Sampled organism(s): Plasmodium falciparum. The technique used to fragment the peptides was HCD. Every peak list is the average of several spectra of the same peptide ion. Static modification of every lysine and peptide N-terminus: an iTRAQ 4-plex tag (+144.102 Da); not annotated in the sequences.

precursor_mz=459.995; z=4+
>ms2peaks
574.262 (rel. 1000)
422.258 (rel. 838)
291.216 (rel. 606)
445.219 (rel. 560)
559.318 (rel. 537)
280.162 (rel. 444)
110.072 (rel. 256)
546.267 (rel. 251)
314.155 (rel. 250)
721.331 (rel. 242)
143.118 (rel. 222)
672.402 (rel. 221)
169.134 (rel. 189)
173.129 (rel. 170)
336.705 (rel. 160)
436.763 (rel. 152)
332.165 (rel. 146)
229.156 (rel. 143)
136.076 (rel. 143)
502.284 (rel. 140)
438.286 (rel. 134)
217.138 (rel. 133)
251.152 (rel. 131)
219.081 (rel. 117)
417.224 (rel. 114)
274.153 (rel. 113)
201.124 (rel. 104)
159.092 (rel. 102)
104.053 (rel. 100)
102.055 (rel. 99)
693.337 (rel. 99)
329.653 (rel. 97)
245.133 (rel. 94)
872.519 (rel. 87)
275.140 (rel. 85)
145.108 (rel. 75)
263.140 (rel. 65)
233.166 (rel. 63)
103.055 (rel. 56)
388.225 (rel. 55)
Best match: EGNEFLMSILHMK
How sure: 0.99
Modified residues: only the fixed ones; Explained intensity: 84%; Backbone bonds with an ion: 10 of 12; Source protein: High molecular weight rhoptry protein 2 (RhopH2, C0H571); Order not shown by the fragments: G2-N3, S8-I9
Annotation: 102.055 [imm(E)] | 104.053 [imm(M)] | 110.072 [imm(H)] | 145.108 [cleaved tag] | 173.129 [internal-SI-CO] | 201.124 [internal-SI] | 217.138 [internal-LM-CO] | 219.081 [internal-MS] | 245.133 [internal-LM] | 251.152 [internal-LH] | 274.153 [b1] | 280.162 [y3 2+] | 291.216 [y1] | 314.155 [internal-LMS-H2O] | 332.165 [internal-LMS] | 336.705 [y4 2+] | 417.224 [a3] | 422.258 [y2] | 436.763 [y6 2+] | 445.219 [b3] | 502.284 [y7 2+] | 546.267 [a4] | 559.318 [y3] | 574.262 [b4] | 672.402 [y4] | 693.337 [a5] | 721.331 [b5] | 872.519 [y6]